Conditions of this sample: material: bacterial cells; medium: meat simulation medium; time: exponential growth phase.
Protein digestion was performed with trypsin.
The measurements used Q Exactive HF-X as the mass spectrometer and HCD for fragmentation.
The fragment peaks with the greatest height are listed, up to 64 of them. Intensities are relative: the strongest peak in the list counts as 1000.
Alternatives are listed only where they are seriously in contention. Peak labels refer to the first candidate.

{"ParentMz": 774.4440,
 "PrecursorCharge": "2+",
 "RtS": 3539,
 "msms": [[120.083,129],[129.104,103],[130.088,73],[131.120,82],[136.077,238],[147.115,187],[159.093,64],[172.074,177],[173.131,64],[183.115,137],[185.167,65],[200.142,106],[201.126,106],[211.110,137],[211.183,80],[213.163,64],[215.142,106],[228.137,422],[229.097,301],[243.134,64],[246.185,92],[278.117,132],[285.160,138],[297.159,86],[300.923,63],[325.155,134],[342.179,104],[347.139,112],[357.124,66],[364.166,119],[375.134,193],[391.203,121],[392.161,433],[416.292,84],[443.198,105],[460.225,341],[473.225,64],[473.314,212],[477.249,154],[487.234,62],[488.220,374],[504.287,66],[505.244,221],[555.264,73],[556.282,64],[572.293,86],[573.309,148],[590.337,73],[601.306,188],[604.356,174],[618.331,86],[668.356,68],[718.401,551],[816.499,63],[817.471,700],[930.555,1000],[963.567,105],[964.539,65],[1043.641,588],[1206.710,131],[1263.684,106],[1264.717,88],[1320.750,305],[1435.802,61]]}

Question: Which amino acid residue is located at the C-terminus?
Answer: That is lysine (K).

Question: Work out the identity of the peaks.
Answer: y1 147.115 | y2 246.185 | y4 416.292 | y5 473.314 | y6 604.356 | y7 718.401 | y8 817.471 | y9 930.555 | y10 1043.641 | y11 1206.710 | y13 1320.750 | b2 228.137 | b3 285.160 | b4 342.179 | b5 505.244 | b6 618.331 | y1-18 129.104 | y1-17 130.088 | b2-17 211.110 | b4-17 325.155 | b5-18 487.234 | b5-17 488.220 | b6-17 601.306 | a2 200.142 | a5 477.249 | a6 590.337 | internal NG 172.074 | internal LV-28 185.167 | internal LV 213.163 | internal NGG 229.097 | internal GGY 278.117 | internal GGYI 391.203 | internal NGGY 392.161 | immonium Y 136.077

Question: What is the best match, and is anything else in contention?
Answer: INGGYILVNMGGLVK 98%

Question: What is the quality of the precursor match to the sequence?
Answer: Theory gives m/z 774.4343; the error is then +12.5 ppm.

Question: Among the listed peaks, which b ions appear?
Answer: b2, b3, b4, b5 and b6.

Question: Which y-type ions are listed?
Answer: y1, y2, y4, y5, y6, y7, y8, y9, y10, y11 and y13.

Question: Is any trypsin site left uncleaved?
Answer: No missed sites.